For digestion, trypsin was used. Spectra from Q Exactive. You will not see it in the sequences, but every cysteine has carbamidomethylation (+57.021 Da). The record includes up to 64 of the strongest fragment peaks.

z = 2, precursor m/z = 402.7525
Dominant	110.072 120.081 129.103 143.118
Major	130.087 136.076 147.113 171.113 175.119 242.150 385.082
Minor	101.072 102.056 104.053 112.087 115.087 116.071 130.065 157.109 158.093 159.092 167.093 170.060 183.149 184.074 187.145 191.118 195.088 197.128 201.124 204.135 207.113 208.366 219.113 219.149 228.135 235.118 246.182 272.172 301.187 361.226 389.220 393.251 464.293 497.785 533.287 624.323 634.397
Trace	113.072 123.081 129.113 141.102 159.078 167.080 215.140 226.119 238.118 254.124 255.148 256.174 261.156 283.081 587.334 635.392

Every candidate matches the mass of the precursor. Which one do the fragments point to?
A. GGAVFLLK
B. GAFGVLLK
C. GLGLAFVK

Answer: C, GLGLAFVK. How many b and y ions does each candidate match? 1 for A, 1 for B and 7 for C.

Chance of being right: 99%
Explained peaks: immonium F = 120.081, y1-H2O = 129.103, y1-NH3 = 130.087, a2 = 143.118, y1 = 147.113, b2 = 171.113, b3 = 228.135, int(GLA) = 242.150, y2 = 246.182, int(GLAF) = 389.220, y3 = 393.251, y4 = 464.293, y6 = 634.397